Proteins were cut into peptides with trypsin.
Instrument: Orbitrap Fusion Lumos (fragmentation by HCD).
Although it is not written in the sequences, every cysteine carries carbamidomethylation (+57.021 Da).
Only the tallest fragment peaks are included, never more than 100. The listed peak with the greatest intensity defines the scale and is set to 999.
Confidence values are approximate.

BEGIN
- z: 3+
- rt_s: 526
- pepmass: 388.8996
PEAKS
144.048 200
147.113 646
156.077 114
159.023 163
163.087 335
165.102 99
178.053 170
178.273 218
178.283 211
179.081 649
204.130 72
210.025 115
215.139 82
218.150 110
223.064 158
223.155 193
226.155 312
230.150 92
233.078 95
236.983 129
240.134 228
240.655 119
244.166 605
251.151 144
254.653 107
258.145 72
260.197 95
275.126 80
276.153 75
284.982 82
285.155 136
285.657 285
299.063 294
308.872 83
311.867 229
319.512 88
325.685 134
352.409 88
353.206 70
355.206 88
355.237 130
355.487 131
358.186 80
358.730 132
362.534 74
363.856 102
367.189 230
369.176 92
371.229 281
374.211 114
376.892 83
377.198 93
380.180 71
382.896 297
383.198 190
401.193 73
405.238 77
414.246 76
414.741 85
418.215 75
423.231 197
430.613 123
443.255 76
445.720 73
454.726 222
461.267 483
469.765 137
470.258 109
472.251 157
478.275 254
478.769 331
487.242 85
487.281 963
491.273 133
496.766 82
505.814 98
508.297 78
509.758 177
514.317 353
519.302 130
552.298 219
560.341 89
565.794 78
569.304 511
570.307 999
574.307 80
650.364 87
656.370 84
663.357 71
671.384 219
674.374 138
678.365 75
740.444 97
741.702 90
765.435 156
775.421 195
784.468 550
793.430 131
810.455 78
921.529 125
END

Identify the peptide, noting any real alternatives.
HLRTPSTKPK
How sure: very strong, 99%

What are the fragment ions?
{"y1": 147.113, "y2": 244.166, "b8^2": 461.267, "y9^2": 514.317, "y2-H2O": 226.155, "p-H2O^3": 382.896, "b7-H2O": 775.421, "a2": 223.155, "a7": 765.435, "b2": 251.151, "b6-H2O": 674.374, "b4-NH3": 491.273, "b7": 793.430, "y3-NH3": 355.237, "b8": 921.529, "b4^2": 254.653, "y5": 560.341, "int. RTP": 355.206, "b4": 508.297, "b3^2": 204.130}